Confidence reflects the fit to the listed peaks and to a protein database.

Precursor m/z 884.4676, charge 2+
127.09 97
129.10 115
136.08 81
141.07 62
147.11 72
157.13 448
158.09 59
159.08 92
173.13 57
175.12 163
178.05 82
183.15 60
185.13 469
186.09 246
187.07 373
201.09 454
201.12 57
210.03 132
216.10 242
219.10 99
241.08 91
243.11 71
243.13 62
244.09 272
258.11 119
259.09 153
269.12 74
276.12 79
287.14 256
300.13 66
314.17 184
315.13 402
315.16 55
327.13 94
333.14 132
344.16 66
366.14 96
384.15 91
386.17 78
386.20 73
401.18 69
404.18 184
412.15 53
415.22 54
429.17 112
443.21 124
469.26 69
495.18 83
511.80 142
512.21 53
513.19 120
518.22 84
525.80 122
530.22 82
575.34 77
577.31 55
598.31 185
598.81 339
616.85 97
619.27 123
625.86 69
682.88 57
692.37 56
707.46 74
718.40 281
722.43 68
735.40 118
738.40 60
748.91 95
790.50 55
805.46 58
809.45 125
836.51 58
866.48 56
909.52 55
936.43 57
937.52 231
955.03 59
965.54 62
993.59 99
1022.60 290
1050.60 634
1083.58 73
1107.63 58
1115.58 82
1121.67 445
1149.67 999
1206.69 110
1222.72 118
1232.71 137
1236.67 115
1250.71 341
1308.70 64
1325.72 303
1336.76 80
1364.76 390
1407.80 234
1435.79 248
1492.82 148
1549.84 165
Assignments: 157.13 a2; 158.09 NA-CO internal; 159.08 GE-CO internal; 173.13 VT-CO internal; 185.13 b2; 186.09 NA internal; 187.07 GE internal; 201.09 y2-H2O; 201.12 VT internal; 216.10 TN internal; 219.10 y2; 241.08 EE-H2O internal; 243.11 NAG internal; 243.13 LE internal; 244.09 GGE internal; 258.11 y3-H2O; 259.09 EE internal; 269.12 TNA-H2O internal; 276.12 y3; 287.14 TNA internal; 300.13 NAGG internal; 314.17 b3; 315.13 y4-H2O; 333.14 y4; 344.16 TNAG internal; 386.17 y5-H2O; 386.20 VTNA internal; 404.18 y5; 415.22 a4; 443.21 b4; 469.26 b8 2+; 518.22 y6; 525.80 b9 2+; 575.34 b10 2+; 616.85 b11-H2O 2+; 619.27 y7; 625.86 b11 2+; 682.88 b12 2+; 707.46 PIRQIV internal; 718.40 b13 2+; 738.40 b14-NH3 2+; 809.45 b7; 909.52 a8; 937.52 b8; 1022.60 a9; 1050.60 b9; 1115.58 y11; 1121.67 a10; 1149.67 b10; 1222.72 a11; 1232.71 b11-H2O; 1250.71 b11; 1308.70 y13-NH3; 1325.72 y13; 1336.76 a12; 1364.76 b12; 1407.80 a13; 1435.79 b13; 1492.82 b14; 1549.84 b15
Likeliest peptide: ALEEPIRQIVTNAGGEA (confidence 99%)
Elemental formula: C75H126N22O27
Calculated monoisotopic mass: 1766.9163 Da
Mass error: +2.5 ppm
Matched intensity: 75%
Backbone bonds with an ion: 13 of 16
From protein: Chaperonin GroEL (groEL, A0A0S4KTZ1)
Organism: Candidatus Nitrospira
Precursor neutral mass: 1766.921 Da
Peptide ends: one end was not made by the enzyme

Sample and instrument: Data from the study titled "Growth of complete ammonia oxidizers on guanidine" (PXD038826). Sample organism: Candidatus Nitrospira inopinata. The enzyme used for digestion was trypsin. Spectra were recorded on Q Exactive HF using HCD fragmentation.